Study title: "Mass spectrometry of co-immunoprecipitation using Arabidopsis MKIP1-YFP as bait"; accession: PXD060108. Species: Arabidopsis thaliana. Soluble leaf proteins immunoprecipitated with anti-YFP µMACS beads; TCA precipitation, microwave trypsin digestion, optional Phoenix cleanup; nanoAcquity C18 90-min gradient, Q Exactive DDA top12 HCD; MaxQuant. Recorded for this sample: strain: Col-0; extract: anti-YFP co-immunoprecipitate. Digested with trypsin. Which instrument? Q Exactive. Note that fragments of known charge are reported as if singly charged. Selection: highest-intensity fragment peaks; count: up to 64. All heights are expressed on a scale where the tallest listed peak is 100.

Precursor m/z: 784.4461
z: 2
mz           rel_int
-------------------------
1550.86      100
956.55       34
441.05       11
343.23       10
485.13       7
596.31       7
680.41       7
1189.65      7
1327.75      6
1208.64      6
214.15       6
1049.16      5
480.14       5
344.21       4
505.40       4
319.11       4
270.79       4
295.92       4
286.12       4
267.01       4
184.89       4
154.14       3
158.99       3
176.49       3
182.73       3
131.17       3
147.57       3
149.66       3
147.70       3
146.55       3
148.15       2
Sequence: QIEQIYLHSLPVK (prob. 90%)
Modifications: none; Elemental formula: C73H118N18O20; Backbone bonds with an ion: 3 of 12; Residues whose order the peaks leave open: Q1-I5, Y6-L7, H8-L10, P11-K13
Matched peaks: y8 (956.55) | y3 (343.23) | y6 (680.41) | b10-NH3 (1208.64) | a2 (214.15)